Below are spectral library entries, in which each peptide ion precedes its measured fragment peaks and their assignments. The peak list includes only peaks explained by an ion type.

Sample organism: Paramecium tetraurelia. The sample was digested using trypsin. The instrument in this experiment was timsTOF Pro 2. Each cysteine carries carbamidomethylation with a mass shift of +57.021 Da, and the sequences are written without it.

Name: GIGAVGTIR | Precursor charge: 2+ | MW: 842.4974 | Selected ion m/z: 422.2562
|mass|norm. int.|ion|
|---|---|---|
|72.082|197|imm(V)|
|86.097|550|imm(L/I)|
|143.118|999|a2|
|171.113|223|b2|
|175.119|111|y1|
|228.134|251|b3|
|271.176|44|y2-NH3|
|299.170|41|b4|
|446.274|305|y4|
|545.343|357|y5|
|616.373|70|y6|
|673.401|721|y7|
Probability: 0.99

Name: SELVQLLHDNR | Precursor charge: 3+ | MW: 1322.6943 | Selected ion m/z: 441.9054
|mass|norm. int.|ion|
|---|---|---|
|101.071|136|imm(Q)|
|175.118|75|y1|
|189.086|999|a2|
|217.081|827|b2|
|271.124|120|y4 2+|
|289.159|633|y2|
|330.164|93|b3|
|341.217|174|int(LVQ)|
|439.727|178|y7-NH3 2+|
|541.246|517|y4|
|654.328|583|y5|
|767.410|550|y6|
Probability: 0.99

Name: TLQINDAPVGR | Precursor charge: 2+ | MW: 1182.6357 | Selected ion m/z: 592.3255
|mass|norm. int.|ion|
|---|---|---|
|84.045|229|imm(Q-NH3)|
|86.097|588|imm(L/I)|
|101.071|491|imm(Q)|
|187.143|771|a2|
|214.154|100|int(LQ-CO)|
|215.138|289|b2|
|242.148|77|int(LQ)|
|343.196|314|b3|
|428.259|331|y4|
|476.254|106|y9-H2O 2+|
|499.298|466|y5|
|614.325|320|y6|
|728.364|999|y7|
|841.452|631|y8|
|952.475|132|y9-NH3|
|969.504|378|y9|
Probability: 0.99

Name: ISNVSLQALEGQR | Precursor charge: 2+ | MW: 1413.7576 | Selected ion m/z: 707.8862
|mass|norm. int.|ion|
|---|---|---|
|173.129|45|a2|
|201.122|43|b2|
|297.155|70|b3-H2O|
|315.164|178|b3|
|360.195|54|y3|
|489.242|105|y4|
|602.331|78|y5|
|673.359|258|y6|
|801.411|317|y7|
|914.495|270|y8|
|1001.533|999|y9|
Probability: 0.99

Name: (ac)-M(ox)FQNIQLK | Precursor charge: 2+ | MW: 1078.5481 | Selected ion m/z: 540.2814
|mass|norm. int.|ion|
|---|---|---|
|84.081|104|imm(K-NH3)|
|86.097|920|imm(L/I)|
|120.081|604|imm(F)|
|129.102|218|y1-H2O|
|130.086|90|y1-NH3|
|147.113|219|y1|
|190.053|999|b1|
|260.195|73|y2|
|276.132|109|int(FQ)|
|356.195|114|int(QNI)|
|370.242|90|y3-H2O|
|390.176|91|int(FQN)|
|501.339|87|y4|
|579.219|101|b4|
|615.379|184|y5|
|743.443|111|y6|
|890.509|454|y7|
Probability: 0.99